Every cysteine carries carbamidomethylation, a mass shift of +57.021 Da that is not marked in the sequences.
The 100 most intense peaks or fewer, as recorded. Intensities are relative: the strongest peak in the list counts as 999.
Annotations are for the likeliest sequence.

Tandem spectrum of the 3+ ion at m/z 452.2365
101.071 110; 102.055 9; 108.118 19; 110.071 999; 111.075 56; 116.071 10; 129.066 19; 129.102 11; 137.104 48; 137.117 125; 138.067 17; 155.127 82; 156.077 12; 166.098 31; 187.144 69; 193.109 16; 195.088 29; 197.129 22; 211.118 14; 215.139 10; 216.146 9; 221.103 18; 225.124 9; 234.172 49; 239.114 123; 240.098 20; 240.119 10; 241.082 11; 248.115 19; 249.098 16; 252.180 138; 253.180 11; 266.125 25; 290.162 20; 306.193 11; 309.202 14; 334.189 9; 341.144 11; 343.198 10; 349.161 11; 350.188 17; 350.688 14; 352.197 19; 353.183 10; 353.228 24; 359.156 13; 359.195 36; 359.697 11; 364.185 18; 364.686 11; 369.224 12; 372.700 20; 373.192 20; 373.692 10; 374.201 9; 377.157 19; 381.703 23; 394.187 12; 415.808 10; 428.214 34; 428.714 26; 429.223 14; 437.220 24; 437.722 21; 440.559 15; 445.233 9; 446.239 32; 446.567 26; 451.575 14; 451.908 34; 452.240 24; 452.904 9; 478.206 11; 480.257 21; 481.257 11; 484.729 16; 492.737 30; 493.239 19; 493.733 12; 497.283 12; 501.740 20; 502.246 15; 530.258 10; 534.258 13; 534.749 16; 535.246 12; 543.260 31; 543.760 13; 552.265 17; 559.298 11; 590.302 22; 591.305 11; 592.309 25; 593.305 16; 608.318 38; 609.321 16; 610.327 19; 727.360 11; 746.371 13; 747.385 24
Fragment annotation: immonium Q (101.071) | immonium E (102.055) | immonium H (110.071) | immonium H isotope (111.075) | y1-H2O (137.117) | y1 (155.127) | int TL-CO (187.144) | int TL-H2O (197.129) | a2 (211.118) | int TL (215.139) | b2-H2O (221.103) | b2 (239.114) | b2 isotope (240.119) | y2 (252.180) | y2 isotope (253.180) | int QH (266.125) | b3-H2O (334.189) | int QET-H2O (341.144) | int TLQ (343.198) | b3 (352.197) | y3 (353.228) | int QET (359.156) | b6-H2O²⁺ (364.185) | b6-H2O²⁺ isotope (364.686) | b6²⁺ (373.192) | b6²⁺ isotope (373.692) | y6²⁺ (374.201) | int QQH (394.187) | b7-H2O²⁺ (428.214) | b7-H2O²⁺ isotope (428.714) | y7-H2O²⁺ (429.223) | b7²⁺ (437.220) | b7²⁺ isotope (437.722) | precursor³⁺ (452.240) | b4 (480.257) | b4 isotope (481.257) | b8-H2O²⁺ (492.737) | b8-H2O²⁺ isotope (493.239) | b8²⁺ (501.740) | b8²⁺ isotope (502.246) | b9-H2O²⁺ (543.260) | b9-H2O²⁺ isotope (543.760) | b9²⁺ (552.265) | b5-H2O (590.302) | b5-H2O isotope (591.305) | y5-NH3 (593.305) | b5 (608.318) | b5 isotope (609.321) | y5 (610.327) | b6-H2O (727.360) | y6 (747.385)
Call: HTLQQHQETPK[Label:13C(6)15N(2)]
Estimated probability: 99%
Mass error: -0.3 ppm; Bonds covered: 9 of 10; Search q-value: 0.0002; From protein: FMR1-interacting protein NUFIP2 (NUFIP2, Q7Z417); Position in protein: 79-89; Organism: Homo sapiens; Neutral mass: 1353.688 Da; Order taken from the database: H1-T2

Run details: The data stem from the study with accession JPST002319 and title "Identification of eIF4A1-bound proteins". Derived from Homo sapiens. Conditions of this sample: strain: HEK293; material: cells; extract: streptavidin pulldown; silac mix: light naive cells vs heavy SBP-tagged eIF4A1-expressing cells. Digestion of the proteins employed trypsin. The spectra were recorded on Q Exactive.